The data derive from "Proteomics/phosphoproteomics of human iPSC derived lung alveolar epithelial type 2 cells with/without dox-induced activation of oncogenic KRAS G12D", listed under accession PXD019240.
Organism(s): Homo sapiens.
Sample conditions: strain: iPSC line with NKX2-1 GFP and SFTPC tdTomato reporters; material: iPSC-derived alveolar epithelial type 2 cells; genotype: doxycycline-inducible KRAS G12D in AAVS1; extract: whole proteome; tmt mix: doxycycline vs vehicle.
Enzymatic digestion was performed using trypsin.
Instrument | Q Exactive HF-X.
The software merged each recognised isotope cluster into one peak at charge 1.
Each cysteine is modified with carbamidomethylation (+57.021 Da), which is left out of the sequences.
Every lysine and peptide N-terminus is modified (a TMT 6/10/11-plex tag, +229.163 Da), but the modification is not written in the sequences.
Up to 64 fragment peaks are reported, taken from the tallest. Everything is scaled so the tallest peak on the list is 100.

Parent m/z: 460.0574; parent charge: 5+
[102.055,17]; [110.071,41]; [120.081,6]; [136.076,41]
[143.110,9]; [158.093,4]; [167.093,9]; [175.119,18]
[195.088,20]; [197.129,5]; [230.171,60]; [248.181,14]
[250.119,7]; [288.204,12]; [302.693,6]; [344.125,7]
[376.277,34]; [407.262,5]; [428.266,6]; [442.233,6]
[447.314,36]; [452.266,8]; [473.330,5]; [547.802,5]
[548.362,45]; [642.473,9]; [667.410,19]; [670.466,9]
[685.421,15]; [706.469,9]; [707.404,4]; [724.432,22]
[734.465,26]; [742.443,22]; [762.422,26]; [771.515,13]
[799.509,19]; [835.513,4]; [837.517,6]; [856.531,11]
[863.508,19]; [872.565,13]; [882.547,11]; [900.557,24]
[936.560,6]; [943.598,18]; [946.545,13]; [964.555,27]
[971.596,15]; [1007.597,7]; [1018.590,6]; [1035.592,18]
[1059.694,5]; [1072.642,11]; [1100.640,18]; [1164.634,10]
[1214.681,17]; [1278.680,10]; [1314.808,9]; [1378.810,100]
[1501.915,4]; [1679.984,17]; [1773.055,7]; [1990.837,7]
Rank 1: M(ox)KETAENYLGHTAK
How sure: high
PTMs: oxidation on M1 | Chemical formula: C92[13C]12H169N22[15N]3O30S | Explained intensity: 63% | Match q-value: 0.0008 | Order taken from the database: M1-K2
Peak assignments: {"102.055": "imm. E", "110.071": "imm. H", "136.076": "imm. Y", "167.093": "int GH-CO", "195.088": "int GH", "230.171": "whole tag", "376.277": "y1", "428.266": "y6 2+", "447.314": "y2", "548.362": "y3", "667.410": "y4-H2O", "670.466": "b2-CH4SO", "685.421": "y4", "706.469": "a2", "724.432": "y5-H2O", "734.465": "b2", "742.443": "y5", "799.509": "b3-CH4SO", "835.513": "a3", "837.517": "y6-H2O", "863.508": "b3", "900.557": "b4-CH4SO", "936.560": "a4", "946.545": "b4-H2O", "964.555": "b4", "971.596": "b5-CH4SO", "1007.597": "a5", "1018.590": "y7", "1035.592": "b5", "1100.640": "b6-CH4SO", "1164.634": "b6", "1214.681": "b7-CH4SO", "1278.680": "b7"}